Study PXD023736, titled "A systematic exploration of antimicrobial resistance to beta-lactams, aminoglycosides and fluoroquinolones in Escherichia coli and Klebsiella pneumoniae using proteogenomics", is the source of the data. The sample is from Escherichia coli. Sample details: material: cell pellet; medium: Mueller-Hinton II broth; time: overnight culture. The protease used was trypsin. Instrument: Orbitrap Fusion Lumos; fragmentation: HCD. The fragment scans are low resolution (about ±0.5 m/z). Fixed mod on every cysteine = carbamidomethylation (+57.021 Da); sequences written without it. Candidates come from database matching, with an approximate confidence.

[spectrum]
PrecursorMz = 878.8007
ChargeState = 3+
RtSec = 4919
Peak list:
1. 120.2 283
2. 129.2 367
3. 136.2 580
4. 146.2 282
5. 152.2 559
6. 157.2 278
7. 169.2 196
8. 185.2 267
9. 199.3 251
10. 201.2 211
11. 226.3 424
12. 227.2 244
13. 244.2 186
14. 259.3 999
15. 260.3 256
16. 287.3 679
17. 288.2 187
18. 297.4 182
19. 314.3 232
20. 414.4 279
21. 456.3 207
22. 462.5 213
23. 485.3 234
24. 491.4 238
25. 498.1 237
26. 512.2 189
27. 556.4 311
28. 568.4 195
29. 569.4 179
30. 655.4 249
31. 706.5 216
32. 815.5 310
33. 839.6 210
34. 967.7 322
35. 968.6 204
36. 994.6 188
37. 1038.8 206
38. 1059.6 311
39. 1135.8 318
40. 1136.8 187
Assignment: [Delta:H(2)C(2)]-LFIDNFDKYTDTPAGAALVAAGPKL (prob. 35%)
Observed mass: 2633.380 Da
Labelled peaks: 259.3 (a2); 287.3 (b2); 136.2 (immonium Y); 967.7 (y11); 1135.8 (y13); 556.4 (y6); 120.2 (immonium F); 414.4 (y4); 260.3 (y2); 655.4 (y7); 485.3 (y5); 839.6 (y9); 1038.8 (y12); 968.6 (y11 isotope); 568.4 (y13^2+); 994.6 (y20-18^2+); 1136.8 (y13 isotope)